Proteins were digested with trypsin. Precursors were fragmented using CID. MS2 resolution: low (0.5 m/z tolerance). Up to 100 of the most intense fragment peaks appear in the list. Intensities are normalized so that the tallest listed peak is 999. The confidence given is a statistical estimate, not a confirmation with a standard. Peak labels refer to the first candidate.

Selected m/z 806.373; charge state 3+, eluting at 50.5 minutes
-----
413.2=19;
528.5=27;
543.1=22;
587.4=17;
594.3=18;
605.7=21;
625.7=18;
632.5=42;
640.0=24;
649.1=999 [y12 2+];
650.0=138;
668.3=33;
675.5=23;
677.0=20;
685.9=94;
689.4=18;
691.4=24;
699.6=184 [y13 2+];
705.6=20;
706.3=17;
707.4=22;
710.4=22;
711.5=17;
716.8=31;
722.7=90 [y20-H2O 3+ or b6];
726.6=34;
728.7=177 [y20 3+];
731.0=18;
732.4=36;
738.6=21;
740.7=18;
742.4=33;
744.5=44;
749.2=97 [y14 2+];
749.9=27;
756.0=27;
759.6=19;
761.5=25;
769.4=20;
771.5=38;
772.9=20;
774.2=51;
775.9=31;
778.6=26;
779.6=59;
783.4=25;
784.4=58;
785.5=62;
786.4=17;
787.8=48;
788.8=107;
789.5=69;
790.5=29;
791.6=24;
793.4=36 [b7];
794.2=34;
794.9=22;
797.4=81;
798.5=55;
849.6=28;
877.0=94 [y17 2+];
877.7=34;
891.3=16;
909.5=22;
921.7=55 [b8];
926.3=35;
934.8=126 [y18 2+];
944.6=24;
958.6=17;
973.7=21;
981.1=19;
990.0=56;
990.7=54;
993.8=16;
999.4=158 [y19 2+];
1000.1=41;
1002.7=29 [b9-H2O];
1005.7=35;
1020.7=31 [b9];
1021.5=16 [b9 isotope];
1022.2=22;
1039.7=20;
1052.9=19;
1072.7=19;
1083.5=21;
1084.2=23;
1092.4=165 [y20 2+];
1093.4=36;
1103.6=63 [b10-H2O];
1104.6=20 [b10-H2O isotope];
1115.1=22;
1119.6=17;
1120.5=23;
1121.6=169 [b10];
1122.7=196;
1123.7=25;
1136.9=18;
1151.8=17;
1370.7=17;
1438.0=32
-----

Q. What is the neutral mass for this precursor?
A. Taking the proton mass 1.00728 off the m/z and then multiplying by 3 gives 2416.097 Da.

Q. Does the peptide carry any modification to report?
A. Yes. To be listed: oxidation on M18.

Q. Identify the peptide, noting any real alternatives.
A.
1. AYWEDGAQVTPPHDTGIM[Oxidation]DAVK (very strong)

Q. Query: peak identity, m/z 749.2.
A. The identity of the m/z 749.2 peak is y14 2+: the last 14 residues (VTPPHDTGIMDAVK), charge 2+.

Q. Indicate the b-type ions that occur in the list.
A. b7, b8, b9 and b10.

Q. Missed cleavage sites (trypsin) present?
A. It has none.